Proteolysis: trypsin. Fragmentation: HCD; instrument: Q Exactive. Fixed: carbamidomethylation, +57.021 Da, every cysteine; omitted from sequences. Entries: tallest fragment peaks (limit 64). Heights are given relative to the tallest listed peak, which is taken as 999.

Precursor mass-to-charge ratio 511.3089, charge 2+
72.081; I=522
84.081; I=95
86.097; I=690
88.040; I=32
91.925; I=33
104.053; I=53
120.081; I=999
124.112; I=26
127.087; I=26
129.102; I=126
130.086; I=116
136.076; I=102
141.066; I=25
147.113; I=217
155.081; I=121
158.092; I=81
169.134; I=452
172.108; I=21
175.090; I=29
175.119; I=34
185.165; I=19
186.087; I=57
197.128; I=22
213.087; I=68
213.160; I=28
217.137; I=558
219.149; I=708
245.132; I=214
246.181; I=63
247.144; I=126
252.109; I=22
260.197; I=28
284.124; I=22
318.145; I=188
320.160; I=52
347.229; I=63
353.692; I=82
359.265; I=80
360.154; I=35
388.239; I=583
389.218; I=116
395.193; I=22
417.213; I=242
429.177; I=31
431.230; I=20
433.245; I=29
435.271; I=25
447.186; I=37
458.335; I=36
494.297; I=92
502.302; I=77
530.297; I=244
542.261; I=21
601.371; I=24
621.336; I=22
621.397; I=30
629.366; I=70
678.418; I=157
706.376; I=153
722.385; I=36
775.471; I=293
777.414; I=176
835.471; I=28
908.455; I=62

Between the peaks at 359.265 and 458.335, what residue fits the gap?
The distance between the peaks is 99.070, which fits the residue mass of valine (V), 99.068.

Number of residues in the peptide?
Length: 9 residues.

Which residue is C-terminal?
K, lysine.

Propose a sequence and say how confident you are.
VFPGYVLVK (0.99)

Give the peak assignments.
147.113	y1
246.181	y2
359.265	y3
458.335	y4
621.397	y5
678.418	y6
775.471	y7
388.239	y7^2
247.144	b2
129.102	y1-18
130.086	y1-17
219.149	a2
502.302	precursor-18^2
127.087	int(PG-28)
155.081	int(PG)
185.165	int(VL-28)
213.160	int(VL)
318.145	int(PGY)
320.160	int(GYV)
417.213	int(PGYV)
433.245	int(GYVL)
530.297	int(PGYVL)
629.366	int(PGYVLV)
72.081	imm V
84.081	imm K-17
86.097	imm L/I
120.081	imm F
136.076	imm Y

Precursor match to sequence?
Against the calculated m/z of 511.3077, the error is +2.4 ppm.